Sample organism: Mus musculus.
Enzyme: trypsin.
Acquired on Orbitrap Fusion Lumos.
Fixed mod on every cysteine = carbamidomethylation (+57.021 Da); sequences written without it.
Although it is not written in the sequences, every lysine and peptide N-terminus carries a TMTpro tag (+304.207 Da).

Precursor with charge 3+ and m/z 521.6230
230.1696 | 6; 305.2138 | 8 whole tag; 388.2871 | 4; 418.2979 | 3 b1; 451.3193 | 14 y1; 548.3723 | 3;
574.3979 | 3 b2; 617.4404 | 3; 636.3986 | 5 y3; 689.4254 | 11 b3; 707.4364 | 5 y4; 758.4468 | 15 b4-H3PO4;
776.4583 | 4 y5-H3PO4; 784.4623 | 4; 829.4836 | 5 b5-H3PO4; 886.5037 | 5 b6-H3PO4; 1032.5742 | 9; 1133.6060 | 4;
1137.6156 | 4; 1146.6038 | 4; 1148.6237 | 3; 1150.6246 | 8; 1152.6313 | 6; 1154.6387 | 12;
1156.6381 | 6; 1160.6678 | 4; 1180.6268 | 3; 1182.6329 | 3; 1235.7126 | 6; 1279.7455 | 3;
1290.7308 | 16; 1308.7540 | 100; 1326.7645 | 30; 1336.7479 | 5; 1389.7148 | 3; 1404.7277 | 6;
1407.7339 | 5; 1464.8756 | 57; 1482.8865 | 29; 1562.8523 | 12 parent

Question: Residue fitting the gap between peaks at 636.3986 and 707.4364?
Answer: They sit 71.0378 apart, and that matches alanine (A) (residue mass 71.0371).

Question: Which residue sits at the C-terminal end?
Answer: Lysine (K)

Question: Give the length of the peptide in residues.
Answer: Length: 8 residues.

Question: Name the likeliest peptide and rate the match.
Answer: IRDS(+79.97)AGQK, probability 99%

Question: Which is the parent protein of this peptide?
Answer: 6-phosphogluconate dehydrogenase, decarboxylating (Pgd, Q9DCD0), residues 254 to 261.

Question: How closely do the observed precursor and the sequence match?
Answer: The deviation from the calculated m/z of 521.6231 is -0.2 ppm.